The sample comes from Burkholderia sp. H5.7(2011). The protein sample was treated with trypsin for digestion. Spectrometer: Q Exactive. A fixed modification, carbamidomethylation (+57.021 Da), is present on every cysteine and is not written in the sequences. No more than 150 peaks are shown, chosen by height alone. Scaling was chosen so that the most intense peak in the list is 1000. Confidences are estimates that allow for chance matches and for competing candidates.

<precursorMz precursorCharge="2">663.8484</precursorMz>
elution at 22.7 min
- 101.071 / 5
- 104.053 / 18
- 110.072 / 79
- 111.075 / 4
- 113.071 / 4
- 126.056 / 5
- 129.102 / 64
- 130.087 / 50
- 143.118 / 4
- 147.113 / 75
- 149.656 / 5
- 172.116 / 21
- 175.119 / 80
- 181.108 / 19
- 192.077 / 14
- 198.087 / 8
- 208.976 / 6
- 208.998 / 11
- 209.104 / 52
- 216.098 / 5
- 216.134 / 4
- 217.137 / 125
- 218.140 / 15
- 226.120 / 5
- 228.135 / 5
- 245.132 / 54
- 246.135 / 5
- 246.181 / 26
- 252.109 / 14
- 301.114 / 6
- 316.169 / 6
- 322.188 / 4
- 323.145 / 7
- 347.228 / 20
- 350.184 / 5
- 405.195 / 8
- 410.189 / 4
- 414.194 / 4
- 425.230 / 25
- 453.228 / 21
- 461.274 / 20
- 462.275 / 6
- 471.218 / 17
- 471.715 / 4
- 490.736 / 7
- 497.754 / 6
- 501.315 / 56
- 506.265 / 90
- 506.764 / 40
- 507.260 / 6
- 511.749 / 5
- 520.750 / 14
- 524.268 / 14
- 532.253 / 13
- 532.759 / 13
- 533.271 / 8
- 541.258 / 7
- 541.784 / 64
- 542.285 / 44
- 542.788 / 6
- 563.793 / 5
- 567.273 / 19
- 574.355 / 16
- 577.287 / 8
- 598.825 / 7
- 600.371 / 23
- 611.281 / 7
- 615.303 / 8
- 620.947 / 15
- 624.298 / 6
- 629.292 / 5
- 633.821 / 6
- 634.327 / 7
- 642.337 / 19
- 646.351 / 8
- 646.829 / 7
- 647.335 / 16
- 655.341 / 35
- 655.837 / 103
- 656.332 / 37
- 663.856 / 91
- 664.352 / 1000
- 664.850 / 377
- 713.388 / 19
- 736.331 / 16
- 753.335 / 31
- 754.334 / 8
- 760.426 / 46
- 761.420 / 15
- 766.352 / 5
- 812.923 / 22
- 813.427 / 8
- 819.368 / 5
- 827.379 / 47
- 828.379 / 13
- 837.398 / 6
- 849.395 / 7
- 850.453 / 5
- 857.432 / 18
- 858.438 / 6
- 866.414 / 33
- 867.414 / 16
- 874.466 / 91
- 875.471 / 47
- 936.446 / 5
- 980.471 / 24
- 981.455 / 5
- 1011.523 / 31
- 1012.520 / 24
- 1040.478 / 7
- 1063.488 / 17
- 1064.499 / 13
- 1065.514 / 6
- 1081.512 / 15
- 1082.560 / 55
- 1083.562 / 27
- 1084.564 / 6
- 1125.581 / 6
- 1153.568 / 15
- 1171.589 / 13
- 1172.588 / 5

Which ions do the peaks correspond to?
y1 +K (147.113); y2 +V (246.181); y3 +T (347.228); y4 +N (461.274); y5 +I (574.355); y7 +GE (760.426); y8 +N (874.466); y9 +H (1011.523); y9++ (506.265); y10 +A (1082.560); y10++ (541.784); b2 +MI (245.132); b3 +A (316.169); b4 +H (453.228); b5 +N (567.273); b6 +G (624.298); b7 +E (753.335); b8 +I (866.414); b9 +N (980.471); b9++ (490.736); b10 +T (1081.512); b10++ (541.258); y1-H2O (129.102); y1-NH3 (130.087); y8-NH3 (857.432); y9-NH3++ (497.754); y10-NH3++ (533.271); b8-NH3 (849.395); b10-H2O++ (532.253); a2 (217.137); a4 (425.230); internal AH-CO (181.108); internal NT-H2O (198.087); internal AH (209.104); internal NT (216.098); internal IN (228.135); internal HN (252.109); internal NGE (301.114); internal IAH (322.188); internal AHN (323.145); immonium M (104.053); immonium H (110.072); immonium H 13C (111.075); a2 13C (218.140); b2 13C (246.135); y4 13C (462.275); y9++ 13C (506.764); b10-H2O++ 13C (532.759); y10++ 13C (542.285); y10++ 13C2 (542.788); b7 13C (754.334); y8-NH3 13C (858.438); b8 13C (867.414); y8 13C (875.471); y9 13C (1012.520); y10 13C (1083.562); y10 13C2 (1084.564)

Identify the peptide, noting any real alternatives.
MIAHNGEINTVK
Posterior probability: 99%